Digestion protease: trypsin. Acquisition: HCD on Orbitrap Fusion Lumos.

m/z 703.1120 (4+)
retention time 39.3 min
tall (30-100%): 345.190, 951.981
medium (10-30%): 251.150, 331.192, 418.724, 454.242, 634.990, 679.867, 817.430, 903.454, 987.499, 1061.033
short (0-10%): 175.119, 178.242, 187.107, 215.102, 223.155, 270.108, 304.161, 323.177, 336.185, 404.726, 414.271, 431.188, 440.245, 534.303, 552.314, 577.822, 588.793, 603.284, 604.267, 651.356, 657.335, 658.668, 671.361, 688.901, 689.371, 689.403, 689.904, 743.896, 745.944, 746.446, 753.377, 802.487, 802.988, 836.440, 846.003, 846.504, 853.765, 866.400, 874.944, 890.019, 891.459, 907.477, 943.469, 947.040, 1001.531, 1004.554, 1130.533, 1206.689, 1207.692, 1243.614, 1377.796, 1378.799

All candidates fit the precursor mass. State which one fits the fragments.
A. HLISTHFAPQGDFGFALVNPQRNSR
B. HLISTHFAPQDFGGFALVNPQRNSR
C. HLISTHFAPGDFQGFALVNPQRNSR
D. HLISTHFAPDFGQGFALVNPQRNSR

Option C: HLISTHFAPGDFQGFALVNPQRNSR. In terms of matched b and y ions, the counts are 21 for A, 21 for B, 25 for C and 22 for D.

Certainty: 99%
Fragment assignments:
- y1, 175.119
- y10^2, 577.822
- y11^2, 651.356
- y12^2, 679.867
- y13^2, 743.896
- y14^2, 817.430
- y15^2, 874.944
- y16^2, 903.454
- y17^2, 951.981
- y17^3, 634.990
- y18^2, 987.499
- y18^3, 658.668
- y19^2, 1061.033
- y20^3, 753.377
- y23^3, 853.765
- y24^3, 891.459
- b2, 251.150
- b5, 552.314
- b6, 689.371
- b6^2, 345.190
- b7, 836.440
- b7^2, 418.724
- b8, 907.477
- b8^2, 454.242
- b11^2, 588.793
- y17-NH3^2, 943.469
- b5-H2O, 534.303
- b6-H2O, 671.361
- b6-H2O^2, 336.185
- a2, 223.155
- internal PGD, 270.108